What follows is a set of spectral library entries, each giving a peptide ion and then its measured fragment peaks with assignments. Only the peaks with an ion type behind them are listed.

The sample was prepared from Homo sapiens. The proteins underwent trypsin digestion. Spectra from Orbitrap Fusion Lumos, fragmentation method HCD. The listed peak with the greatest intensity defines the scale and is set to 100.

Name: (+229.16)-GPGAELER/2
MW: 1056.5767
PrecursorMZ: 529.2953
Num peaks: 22
158.091 10 y1-17
175.118 82 y1
226.117 5 PGA internal
230.168 100 tag ion
259.194 4 a1
287.132 8 y2-17
287.190 22 b1
304.161 4 y2
386.202 6 y7(2+)
400.219 5 y3-17
417.242 24 y3
441.263 9 b3
484.301 10 a4
512.300 22 b4
520.296 5 precursor-18(2+)
613.349 19 a5
641.340 86 b5
674.345 5 y6
726.433 6 a6
754.421 30 b6
771.388 22 y7
883.457 34 b7
Confidence: near certain

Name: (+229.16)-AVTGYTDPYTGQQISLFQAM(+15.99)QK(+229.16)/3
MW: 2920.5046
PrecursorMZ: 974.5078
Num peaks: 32
120.080 13 Imm-F
136.075 11 Imm-Y
159.075 5 TG internal
230.170 29 tag ion
233.129 11 PY-28 internal
257.125 6 QQ internal
261.125 10 PY internal
287.136 6 TGQ internal
301.206 10 b1
376.275 26 y1
400.277 10 b2
415.191 6 TGQQ internal
501.322 10 b3
504.335 17 y2
558.347 9 b4
587.370 16 y3-64
651.370 15 y3
658.412 23 y4-64
693.418 6 a5
721.402 15 b5
722.413 17 y4
786.464 13 y5-64
822.458 14 b6
850.468 10 y5
919.470 7 b7-18
933.538 21 y6-64
937.480 100 b7
997.528 11 y6
1046.624 7 y7-64
1133.652 16 y8-64
1197.617 34 b9
1298.663 11 b10
Confidence: near certain

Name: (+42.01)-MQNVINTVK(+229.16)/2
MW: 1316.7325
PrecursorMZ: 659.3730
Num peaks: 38
146.063 14 a1
174.058 19 b1
186.123 6 NV-28 internal
198.087 6 NT-18 internal
201.124 1 TV internal
214.119 3 NV internal
215.114 4 QN-28 internal
216.099 2 NT internal
228.134 2 IN internal
230.170 18 tag ion
243.109 47 QN internal
274.124 1 a2
302.117 39 b2
311.172 1 INT-18 internal
329.183 2 INT internal
336.719 1 y4-18(2+)
342.178 9 QNV internal
376.276 62 y1
388.165 8 a3
399.134 3 b3-17
416.161 54 b3
475.345 36 y2
487.234 9 a4
498.198 1 b4-17
515.228 32 b4
558.382 5 y3-18
563.847 2 y8-18(2+)
576.392 31 y3
628.319 3 b5
672.423 13 y4-18
673.411 19 y4-17
690.435 73 y4
785.509 10 y5-18
786.492 16 y5-17
803.519 100 y5
902.587 11 y6
999.607 3 y7-17
1016.627 9 y7
Confidence: near certain